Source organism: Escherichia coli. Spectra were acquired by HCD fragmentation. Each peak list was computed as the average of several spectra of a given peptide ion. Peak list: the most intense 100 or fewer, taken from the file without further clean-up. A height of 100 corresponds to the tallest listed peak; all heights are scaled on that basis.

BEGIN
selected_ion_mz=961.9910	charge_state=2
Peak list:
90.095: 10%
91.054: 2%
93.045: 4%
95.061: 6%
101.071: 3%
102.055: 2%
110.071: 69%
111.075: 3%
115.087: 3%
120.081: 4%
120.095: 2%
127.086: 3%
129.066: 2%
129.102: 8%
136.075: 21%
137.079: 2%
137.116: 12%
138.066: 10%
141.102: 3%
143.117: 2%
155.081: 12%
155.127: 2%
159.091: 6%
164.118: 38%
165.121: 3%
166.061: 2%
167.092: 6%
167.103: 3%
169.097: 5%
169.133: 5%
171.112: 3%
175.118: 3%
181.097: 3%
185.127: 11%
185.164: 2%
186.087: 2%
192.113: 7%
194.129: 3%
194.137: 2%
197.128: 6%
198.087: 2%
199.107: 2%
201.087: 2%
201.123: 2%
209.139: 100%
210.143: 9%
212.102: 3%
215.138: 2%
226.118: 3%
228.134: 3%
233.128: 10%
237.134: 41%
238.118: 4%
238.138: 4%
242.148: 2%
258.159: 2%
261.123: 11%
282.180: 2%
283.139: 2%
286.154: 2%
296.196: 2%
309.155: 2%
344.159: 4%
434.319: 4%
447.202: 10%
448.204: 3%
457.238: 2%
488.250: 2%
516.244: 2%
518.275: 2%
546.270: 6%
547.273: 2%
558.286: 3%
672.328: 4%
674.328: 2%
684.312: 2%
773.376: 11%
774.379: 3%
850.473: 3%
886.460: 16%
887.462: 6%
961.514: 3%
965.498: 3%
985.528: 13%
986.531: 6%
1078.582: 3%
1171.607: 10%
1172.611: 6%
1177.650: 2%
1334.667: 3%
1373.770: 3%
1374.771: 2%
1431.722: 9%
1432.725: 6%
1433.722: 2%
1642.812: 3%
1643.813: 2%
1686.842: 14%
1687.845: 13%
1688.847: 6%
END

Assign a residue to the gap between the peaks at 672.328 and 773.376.
They sit 101.048 apart, and that matches threonine (T) (residue mass 101.048).

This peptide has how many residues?
17 residues.

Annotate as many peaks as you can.
185.127: y1 +R[Label:13C(6)15N(4)]
242.148: y2 +G
457.238: y4 +NT
558.286: y5 +T
672.328: y6 +N
773.376: y7 +T
886.460: y8 +I
985.528: y9 +V
1171.607: y10 +W
1334.667: y11 +Y
1431.722: y12 +P
1686.842: y15 +PGT
237.134: b2 +HV
209.139: a2
127.086: int(PG-CO)
155.081: int(PG)
169.133: int(VP-CO)
171.112: int(TP-CO)
181.097: int(TP-H2O)
197.128: int(VP)
199.107: int(TP)
215.138: int(IT)
233.128: int(PY-CO)
258.159: int(WV-CO)
261.123: int(PY)
286.154: int(WV)
447.202: int(PYW)
516.244: int(PGTPY)
546.270: int(PYWV)
110.071: immonium H
136.075: immonium Y
159.091: immonium W
111.075: immonium H isotope
137.079: immonium Y isotope
210.143: a2 isotope
238.138: b2 isotope
448.204: int(PYW) isotope
547.273: int(PYWV) isotope
774.379: y7 isotope
887.462: y8 isotope
986.531: y9 isotope
1172.611: y10 isotope
1432.725: y12 isotope
1433.722: y12 2nd isotope
1687.845: y15 isotope
1688.847: y15 2nd isotope

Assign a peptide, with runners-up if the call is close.
* HVPGTPYWVITNTNTGR[Label:13C(6)15N(4)] [confident, 99%]

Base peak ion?
m/z 209.139 corresponds to a2, i.e. the first 2 residues (HV), charge 1+, minus CO.

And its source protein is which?
Negative modulator of initiation of replication (seqA, P0AFY8), residues 139 to 155.

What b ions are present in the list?
b2.